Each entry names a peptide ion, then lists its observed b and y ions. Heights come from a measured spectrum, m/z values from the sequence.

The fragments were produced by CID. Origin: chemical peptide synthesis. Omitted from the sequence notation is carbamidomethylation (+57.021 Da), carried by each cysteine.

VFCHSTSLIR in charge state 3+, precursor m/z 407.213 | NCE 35
175.119	4	y1
201.147	2	y3²⁺
244.663	2	y4²⁺
247.144	14	b2
272.620	3	b4²⁺
288.203	6	y2
295.187	1	y5²⁺
316.136	3	b5²⁺
338.703	2	y6²⁺
366.660	5	b6²⁺
401.287	36	y3
407.175	1	b3
407.233	1	y7²⁺
410.176	1	b7²⁺
466.718	2	b8²⁺
487.248	100	y8²⁺
488.319	14	y4
523.260	2	b9²⁺
544.234	2	b4
560.782	47	y9²⁺
589.367	2	y5
631.266	1	b5
676.399	3	y6
732.313	1	b6
813.458	1	y7
819.345	1	b7
932.429	1	b8

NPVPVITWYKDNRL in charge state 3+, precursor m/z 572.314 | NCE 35
212.103	2	b2
259.140	1	y4²⁺
288.203	1	y2
311.171	8	b3
323.188	1	y5²⁺
402.246	2	y3
404.719	1	y6²⁺
408.224	1	b4
497.759	5	y7²⁺
507.293	7	b5
517.273	2	y4
548.283	3	y8²⁺
604.825	1	y9²⁺
620.377	1	b6
645.368	1	y5
654.359	2	y10²⁺
657.348	2	b11²⁺
702.885	100	y11²⁺
714.370	1	b12²⁺
721.424	1	b7
752.420	7	y12²⁺
792.420	1	b13²⁺
800.946	2	y13²⁺
808.431	1	y6
907.504	1	b8
994.510	1	y7
1070.567	1	b9
1095.558	1	y8
1208.642	1	y9

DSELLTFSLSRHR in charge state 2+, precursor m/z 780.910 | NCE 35
312.178	3	y2
332.109	2	b3
378.217	1	y6²⁺
445.193	2	b4
451.751	1	y7²⁺
468.279	1	y3
502.275	1	y8²⁺
555.311	1	y4
558.277	2	b5
558.817	2	y9²⁺
615.359	16	y10²⁺
625.325	1	b11²⁺
659.325	1	b6
668.395	1	y5
693.854	3	b12²⁺
723.397	100	y12²⁺
755.427	2	y6
806.393	1	b7
893.425	1	b8
902.495	1	y7
1003.543	1	y8
1006.509	1	b9
1093.541	1	b10
1116.627	1	y9
1229.711	1	y10
1249.642	5	b11
1358.754	1	y11
1386.701	12	b12

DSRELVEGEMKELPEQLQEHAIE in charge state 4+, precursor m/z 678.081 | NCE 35
203.066	1	b2
235.124	1	y4²⁺
261.145	2	y2
299.645	1	y5²⁺
301.151	1	b5²⁺
332.182	1	y3
350.685	1	b6²⁺
359.167	1	b3
363.674	2	y6²⁺
415.206	2	b7²⁺
420.217	2	y7²⁺
443.717	1	b8²⁺
468.554	1	b12³⁺
469.241	2	y4
484.246	3	y8²⁺
488.210	1	b4
506.249	1	b13³⁺
508.238	2	b9²⁺
538.599	1	b14³⁺
548.767	2	y9²⁺
565.619	1	y14³⁺
573.758	2	b10²⁺
581.614	6	b15³⁺
597.293	8	y10²⁺
598.283	9	y5
601.294	3	b5
608.633	2	y15³⁺
627.640	1	y16³⁺
653.836	2	y11²⁺
661.995	14	b17³⁺
670.654	1	y17³⁺
700.362	5	b6
702.327	3	b12²⁺
703.677	1	y18³⁺
718.357	1	y12²⁺
726.342	13	y6
741.372	1	y19³⁺
747.695	4	b19³⁺
758.869	45	b13²⁺
782.404	1	y13²⁺
784.386	1	y20³⁺
793.381	11	b20³⁺
807.396	2	b14²⁺
817.060	100	b21³⁺
829.405	4	b7
836.420	1	y21³⁺
839.426	11	y7
847.925	2	y14²⁺
854.755	8	b22³⁺
865.430	1	y22³⁺
871.917	12	b15²⁺
886.427	6	b8
912.446	1	y15²⁺
935.946	31	b16²⁺
940.957	1	y16²⁺
967.484	2	y8
992.488	4	b17²⁺
1005.478	1	y17²⁺
1015.469	2	b9
1055.012	1	y18²⁺
1056.518	1	b18²⁺
1096.527	1	y9
1111.554	1	y19²⁺
1121.039	1	b19²⁺
1146.510	1	b10
1176.075	1	y20²⁺
1189.568	1	b20²⁺
1193.580	1	y10
1225.087	1	b21²⁺
1274.604	1	b11
1516.731	1	b13

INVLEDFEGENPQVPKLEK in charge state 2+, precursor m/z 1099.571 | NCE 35
327.203	2	b3
389.239	6	y3
440.287	2	b4
517.334	2	y4
569.329	3	b5
591.330	1	y10²⁺
614.387	100	y5
619.841	1	y11²⁺
684.356	5	b6
684.362	5	y12²⁺
713.456	11	y6
757.896	2	y13²⁺
815.410	4	y14²⁺
831.425	6	b7
841.514	1	y7
879.931	5	y15²⁺
905.455	1	b16²⁺
938.567	57	y8
960.467	11	b8
961.997	3	b17²⁺
1017.489	6	b9
1026.518	2	b18²⁺
1043.029	3	y18²⁺
1052.610	30	y9
1146.531	13	b10
1181.652	6	y10
1238.674	41	y11
1260.574	21	b11
1357.627	3	b12
1367.717	16	y12
1485.686	7	b13
1514.785	24	y13
1584.754	44	b14
1629.812	14	y14
1758.854	10	y15
1809.902	1	b16
1871.938	2	y16
1922.986	3	b17
1971.007	1	y17

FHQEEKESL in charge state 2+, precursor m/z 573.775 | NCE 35
219.134	8	y2
285.135	100	b2
303.161	1	y5²⁺
348.177	3	y3
400.190	2	b6²⁺
413.193	21	b3
431.711	1	y7²⁺
464.712	20	b7²⁺
476.271	9	y4
500.241	55	y8²⁺
508.228	53	b8²⁺
542.236	20	b4
605.314	14	y5
671.278	16	b5
734.357	25	y6
799.373	11	b6
862.415	61	y7
928.416	9	b7
999.474	1	y8
1015.448	1	b8